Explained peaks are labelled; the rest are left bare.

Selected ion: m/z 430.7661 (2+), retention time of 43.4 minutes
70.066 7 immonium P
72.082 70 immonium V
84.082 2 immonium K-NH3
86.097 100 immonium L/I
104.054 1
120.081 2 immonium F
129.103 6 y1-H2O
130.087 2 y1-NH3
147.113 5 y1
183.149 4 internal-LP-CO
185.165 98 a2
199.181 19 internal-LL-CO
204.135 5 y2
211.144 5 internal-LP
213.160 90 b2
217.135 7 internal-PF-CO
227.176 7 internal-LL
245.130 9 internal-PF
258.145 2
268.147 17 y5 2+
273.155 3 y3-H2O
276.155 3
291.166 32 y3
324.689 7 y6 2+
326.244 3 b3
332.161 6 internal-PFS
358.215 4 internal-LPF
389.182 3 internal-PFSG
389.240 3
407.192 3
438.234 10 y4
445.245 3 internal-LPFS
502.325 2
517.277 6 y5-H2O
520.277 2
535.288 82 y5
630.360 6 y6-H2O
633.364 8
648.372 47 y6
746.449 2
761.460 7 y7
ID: VLLPFSGK [0.99]
Molecular formula: C42H69N9O10; Matched intensity: 96%; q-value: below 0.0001; Precursor neutral mass: 859.518 Da

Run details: The material is from Photorhabdus laumondii. The enzyme used for digestion was trypsin. What were the spectra measured on? Q Exactive.